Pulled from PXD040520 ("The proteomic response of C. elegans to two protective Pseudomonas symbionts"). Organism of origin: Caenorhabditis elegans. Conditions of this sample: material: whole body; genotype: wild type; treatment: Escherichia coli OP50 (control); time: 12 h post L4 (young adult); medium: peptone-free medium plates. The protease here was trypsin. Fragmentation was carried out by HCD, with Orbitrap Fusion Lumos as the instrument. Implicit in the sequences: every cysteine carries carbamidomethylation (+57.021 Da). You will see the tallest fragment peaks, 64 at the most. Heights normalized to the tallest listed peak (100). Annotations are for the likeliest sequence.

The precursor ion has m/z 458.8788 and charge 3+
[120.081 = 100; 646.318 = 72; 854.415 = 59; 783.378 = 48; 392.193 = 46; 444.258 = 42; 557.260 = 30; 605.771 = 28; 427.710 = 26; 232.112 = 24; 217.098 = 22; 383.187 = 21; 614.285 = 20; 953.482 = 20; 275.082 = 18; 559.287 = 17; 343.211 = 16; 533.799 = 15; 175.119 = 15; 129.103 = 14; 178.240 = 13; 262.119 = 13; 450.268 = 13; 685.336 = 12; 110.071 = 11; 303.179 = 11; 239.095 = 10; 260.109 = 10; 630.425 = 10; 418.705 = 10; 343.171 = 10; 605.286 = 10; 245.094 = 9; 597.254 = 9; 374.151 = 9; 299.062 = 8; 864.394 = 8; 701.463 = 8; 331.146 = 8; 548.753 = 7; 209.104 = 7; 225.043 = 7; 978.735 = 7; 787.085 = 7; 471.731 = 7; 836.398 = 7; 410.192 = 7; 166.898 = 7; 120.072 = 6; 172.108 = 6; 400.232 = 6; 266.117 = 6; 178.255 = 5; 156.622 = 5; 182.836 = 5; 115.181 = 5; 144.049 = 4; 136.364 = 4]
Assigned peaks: 120.081: immonium F, 646.318: y6, 854.415: y8, 783.378: y7, 392.193: y7 2+, 444.258: y4, 557.260: y10 2+, 605.771: y11-NH3 2+, 427.710: y8 2+, 232.112: internal CV-CO, 383.187: y7-H2O 2+, 614.285: y11 2+, 953.482: y9, 275.082: internal NC, 559.287: y5, 343.211: y3, 175.119: y1, 262.119: b2, 110.071: immonium H, 260.109: internal CV, 418.705: y8-H2O 2+, 245.094: b2-NH3, 374.151: internal NCV, 331.146: internal CVA, 548.753: y10-NH3 2+, 209.104: internal AH, 836.398: y8-H2O, 172.108: y3 2+
Match: FNCVAHSDTPAR
Probability: 0.99
Modifications: only the fixed ones
Chemical formula: C57H87N19O19S
Monoisotopic mass: 1373.6146 Da
Explained intensity: 73%
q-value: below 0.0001
Protein match: Basement membrane proteoglycan (unc-52, Q06561)
Protein positions: 1812-1823
Order not fixed by the main ion series: P10-A11